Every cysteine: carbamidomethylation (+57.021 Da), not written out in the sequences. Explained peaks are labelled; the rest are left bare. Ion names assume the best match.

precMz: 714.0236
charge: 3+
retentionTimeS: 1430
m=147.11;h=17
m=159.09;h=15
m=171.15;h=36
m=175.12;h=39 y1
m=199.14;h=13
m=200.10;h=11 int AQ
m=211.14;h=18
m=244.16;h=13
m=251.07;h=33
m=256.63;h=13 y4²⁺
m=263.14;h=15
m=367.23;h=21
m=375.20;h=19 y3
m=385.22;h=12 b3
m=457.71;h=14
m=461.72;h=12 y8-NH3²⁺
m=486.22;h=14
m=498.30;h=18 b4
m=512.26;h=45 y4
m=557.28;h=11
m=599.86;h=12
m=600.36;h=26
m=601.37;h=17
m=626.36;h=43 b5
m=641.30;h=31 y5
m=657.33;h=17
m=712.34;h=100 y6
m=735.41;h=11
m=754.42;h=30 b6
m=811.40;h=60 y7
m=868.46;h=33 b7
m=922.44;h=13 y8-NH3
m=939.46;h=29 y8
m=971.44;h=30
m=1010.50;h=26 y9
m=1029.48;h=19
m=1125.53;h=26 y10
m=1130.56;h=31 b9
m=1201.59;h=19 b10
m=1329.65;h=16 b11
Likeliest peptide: LRDLQQNFDAQVAEHAER
Match confidence: 99%
Mods: none | Formula: C90H142N30O31 | Mass error: +1.5 ppm | Explained intensity: 64% | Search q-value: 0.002 | Stretches of unproven order: L1-D3, A16-E17

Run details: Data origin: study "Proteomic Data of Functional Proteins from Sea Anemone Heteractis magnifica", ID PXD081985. Proteins of the sea anemone Heteractis magnifica tentacle and column were profiled by integrating transcriptome and shotgun proteomics to catalogue venom and functional protein families. This deposit holds tissue proteome runs; the tissues were compared descriptively. Recorded for this sample: organism: Heteractis magnifica; material: tentacle tissue. The protease here was trypsin. Spectra were recorded on Q Exactive using HCD fragmentation.